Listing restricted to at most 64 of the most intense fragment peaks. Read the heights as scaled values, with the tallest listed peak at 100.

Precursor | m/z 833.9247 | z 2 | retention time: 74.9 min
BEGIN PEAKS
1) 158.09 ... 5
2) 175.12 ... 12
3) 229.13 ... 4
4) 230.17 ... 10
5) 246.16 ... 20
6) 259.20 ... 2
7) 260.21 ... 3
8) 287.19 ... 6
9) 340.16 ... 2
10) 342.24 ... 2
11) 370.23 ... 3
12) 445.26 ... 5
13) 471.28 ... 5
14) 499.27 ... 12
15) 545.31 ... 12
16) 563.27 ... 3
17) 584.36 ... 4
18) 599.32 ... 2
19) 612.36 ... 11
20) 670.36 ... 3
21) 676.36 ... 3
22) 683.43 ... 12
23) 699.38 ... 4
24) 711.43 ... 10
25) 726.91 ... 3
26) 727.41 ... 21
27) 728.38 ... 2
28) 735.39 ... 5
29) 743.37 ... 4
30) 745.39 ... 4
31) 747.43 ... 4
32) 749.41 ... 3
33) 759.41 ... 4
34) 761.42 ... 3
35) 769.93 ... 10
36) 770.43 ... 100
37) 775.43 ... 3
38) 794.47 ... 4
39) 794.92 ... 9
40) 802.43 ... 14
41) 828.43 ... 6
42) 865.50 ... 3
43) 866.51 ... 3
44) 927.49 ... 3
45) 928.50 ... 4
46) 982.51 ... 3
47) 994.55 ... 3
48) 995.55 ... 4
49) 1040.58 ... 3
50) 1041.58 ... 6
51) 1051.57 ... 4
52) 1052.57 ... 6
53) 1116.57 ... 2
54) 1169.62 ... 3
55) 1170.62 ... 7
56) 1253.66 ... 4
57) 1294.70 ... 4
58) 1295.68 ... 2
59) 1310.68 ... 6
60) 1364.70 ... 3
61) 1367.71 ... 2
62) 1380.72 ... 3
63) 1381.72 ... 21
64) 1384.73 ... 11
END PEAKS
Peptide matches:
1. [TMT6plex]-GM[Oxidation]ELVM[Oxidation]AEGLEAR	near certain, 99%
Modifications: a TMT 6/10/11-plex tag on the N-terminus, oxidation on M2 and oxidation on M6; Monoisotopic mass: 1665.8269 Da; Intensity explained: 30%; Backbone bonds with an ion: 8 of 12; Organism: Desulfitobacterium hafniense; Observed mass: 1665.835 Da; Stretches of unproven order: M2-E3, A7-E8, G9-E11
Assignments: 246.16 y2, 175.12 y1, 545.31 y5, 499.27 b3-CH4SO, 612.36 b4-CH4SO, 230.17 intact tag, 711.43 b5-CH4SO, 287.19 b1, 828.43 y8-CH4SO, 158.09 y1-NH3, 745.39 y7, 229.13 y2-NH3, 747.43 a5, 1040.58 y10-CH4SO, 927.49 y9-CH4SO, 370.23 b2-CH4SO, 563.27 b3, 676.36 b4, 1169.62 y11-CH4SO, 775.43 b5, 259.20 a1

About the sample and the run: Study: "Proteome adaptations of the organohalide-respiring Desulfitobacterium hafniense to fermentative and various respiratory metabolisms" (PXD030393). The material is from Desulfitobacterium hafniense DCB-2. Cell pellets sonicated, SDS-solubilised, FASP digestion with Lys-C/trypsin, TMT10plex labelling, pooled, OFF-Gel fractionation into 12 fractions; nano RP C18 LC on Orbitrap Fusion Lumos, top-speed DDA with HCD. Recorded for this sample: strain: DCB-2; material: cells; extract: OFF-Gel peptide fraction; fraction: 01. Proteolytic enzyme: trypsin. Instrument: Orbitrap Fusion Lumos (fragmentation by HCD).